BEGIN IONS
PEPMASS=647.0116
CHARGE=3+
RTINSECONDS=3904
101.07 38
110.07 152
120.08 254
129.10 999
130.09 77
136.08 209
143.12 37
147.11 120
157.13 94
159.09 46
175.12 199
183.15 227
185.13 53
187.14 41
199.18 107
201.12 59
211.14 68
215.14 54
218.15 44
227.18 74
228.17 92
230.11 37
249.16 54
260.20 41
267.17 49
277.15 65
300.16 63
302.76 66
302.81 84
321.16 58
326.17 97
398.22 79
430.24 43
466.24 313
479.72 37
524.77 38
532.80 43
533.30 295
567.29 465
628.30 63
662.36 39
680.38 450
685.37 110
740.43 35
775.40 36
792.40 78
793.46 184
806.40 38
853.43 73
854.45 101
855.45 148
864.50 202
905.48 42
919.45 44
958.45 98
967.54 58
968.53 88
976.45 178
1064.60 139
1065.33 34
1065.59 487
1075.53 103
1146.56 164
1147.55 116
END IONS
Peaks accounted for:
y1 175.12
y4 466.24
y5 567.29
y6 680.38
y7 793.46
y8 864.50
b3 398.22
b5 628.30
b9 976.45
b10 1075.53
b11 1146.56
y2-NH3 321.16
y6-H2O 662.36
b9-H2O 958.45
b9-H2O++ 479.72
int. AI-CO 157.13
int. AI 185.13
int. LT-CO 187.14
int. IL-CO 199.18
int. LT 215.14
int. IL 227.18
int. TGA 230.11
imm H 110.07
imm F 120.08
imm Y 136.08
Match: IFHTEFGSGVAILTGAYR, almost certain, 99%
Modifications: none
Chemical formula: C90H135N23O25
Precursor mass error: +6.7 ppm
Bonds covered: 9 of 17
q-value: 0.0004
Residues whose order the peaks leave open: I1-H3, T4-E5, F6-G9, G15-Y17

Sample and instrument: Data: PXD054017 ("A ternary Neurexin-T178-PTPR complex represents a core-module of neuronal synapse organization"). Organisms in this study: Mus musculus and Rattus norvegicus. Brain or neuron membrane fractions solubilized in CL-91, affinity-purified, run briefly on SDS-PAGE, lanes cut in two sections, in-gel trypsin digest; nanoLC C18, acetic acid/acetonitrile gradient, Orbitrap Elite (CID top10) or Q Exactive HF-X (HCD top25), positive mode. The protease used was trypsin. Fragmentation was done with HCD.